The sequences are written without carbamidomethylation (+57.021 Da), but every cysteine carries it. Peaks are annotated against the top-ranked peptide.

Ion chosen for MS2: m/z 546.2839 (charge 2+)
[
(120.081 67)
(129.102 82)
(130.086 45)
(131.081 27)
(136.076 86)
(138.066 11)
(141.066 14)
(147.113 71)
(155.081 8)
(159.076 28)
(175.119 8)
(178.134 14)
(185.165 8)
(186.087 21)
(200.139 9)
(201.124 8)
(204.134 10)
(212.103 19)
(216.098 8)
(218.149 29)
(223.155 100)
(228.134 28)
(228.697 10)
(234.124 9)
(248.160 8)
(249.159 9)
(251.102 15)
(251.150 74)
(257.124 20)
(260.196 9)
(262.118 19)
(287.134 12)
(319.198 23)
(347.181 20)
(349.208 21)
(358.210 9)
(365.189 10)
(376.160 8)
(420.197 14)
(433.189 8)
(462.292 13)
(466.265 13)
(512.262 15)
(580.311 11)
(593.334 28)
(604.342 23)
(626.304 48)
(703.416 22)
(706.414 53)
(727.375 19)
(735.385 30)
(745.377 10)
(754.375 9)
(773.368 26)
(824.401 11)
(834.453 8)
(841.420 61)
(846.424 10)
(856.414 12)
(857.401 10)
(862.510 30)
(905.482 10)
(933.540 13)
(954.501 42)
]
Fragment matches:
ion	m/z
immonium F	120.081
y1-H2O	129.102
y1-NH3	130.086
y1	147.113
y2-H2O	200.139
y2-NH3	201.124
y2	218.149
a2	223.155
int. LN	228.134
int. NF-CO	234.124
b2	251.150
int. NF	262.118
y3	319.198
b3-H2O	347.181
b3	365.189
int. NFN	376.160
y4	466.265
b4	512.262
y5	580.311
b5	626.304
y6	727.375
a6	745.377
b6	773.368
y7	841.420
b7-H2O	856.414
y8	954.501
Sequence: HLNFNFTAK
ID confidence: 99%
Modified residues: none
Calculated mass: 1090.5560 Da
Precursor error: -2.5 ppm
Intensity explained: 56%
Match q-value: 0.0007
Probably mixed in: ASAGVIMITTK (2+, m/z 546.31): b2 159.076, y2 248.160, b4 287.134, y3 349.208, y4 462.292, y5 593.334, y6 706.414, y8 862.510, y9 933.540

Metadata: Digestion enzyme: trypsin. Instrument: Q Exactive HF; fragmentation: HCD.